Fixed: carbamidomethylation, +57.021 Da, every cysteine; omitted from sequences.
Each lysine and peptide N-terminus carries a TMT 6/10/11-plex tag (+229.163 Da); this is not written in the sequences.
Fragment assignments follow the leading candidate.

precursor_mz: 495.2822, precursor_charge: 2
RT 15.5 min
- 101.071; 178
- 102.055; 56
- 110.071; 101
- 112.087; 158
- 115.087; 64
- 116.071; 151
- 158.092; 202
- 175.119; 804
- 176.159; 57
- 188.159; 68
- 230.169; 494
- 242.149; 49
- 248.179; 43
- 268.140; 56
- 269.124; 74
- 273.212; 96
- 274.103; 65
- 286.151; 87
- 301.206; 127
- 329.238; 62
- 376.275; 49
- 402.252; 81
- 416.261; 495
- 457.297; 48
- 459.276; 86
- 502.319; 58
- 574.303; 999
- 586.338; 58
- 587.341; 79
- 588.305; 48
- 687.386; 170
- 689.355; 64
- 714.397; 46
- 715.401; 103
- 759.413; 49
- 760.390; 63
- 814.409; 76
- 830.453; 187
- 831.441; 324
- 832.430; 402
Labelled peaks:
imm. Q: 101.071
imm. R-NH3: 112.087
y1-NH3: 158.092
y1: 175.119
tag ion: 230.169
internal-LQ: 242.149
a1: 273.212
internal-TGD: 274.103
y2-NH3: 286.151
b1: 301.206
b2: 402.252
y3: 416.261
b3: 459.276
b4: 574.303
y5: 588.305
b5: 687.386
y6: 689.355
Best candidate: ATGDLQR
Estimated confidence: 0.99
Not ruled out: none close
Modified residues: only the fixed ones
Mass error: -0.6 ppm
Cleavages seen: 6 of 6
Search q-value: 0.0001
Protein: Envoplakin (EVPL, Q92817)
Residues: 391-397
Organism: Homo sapiens
Neutral mass: 988.550 Da
Order not shown by the fragments: none

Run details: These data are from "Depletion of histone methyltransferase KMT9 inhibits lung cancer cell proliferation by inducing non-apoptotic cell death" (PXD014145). The biological source of the sample is Homo sapiens. Sample conditions: strain: A549; material: cells; time: 3 days after transfection; medium: DMEM with 10% fetal calf serum; mixed conditions: siControl and siKMT9alpha knock-down, 4 replicates each. The proteins had been digested by trypsin. Mass spectrometer Q Exactive, fragmentation HCD.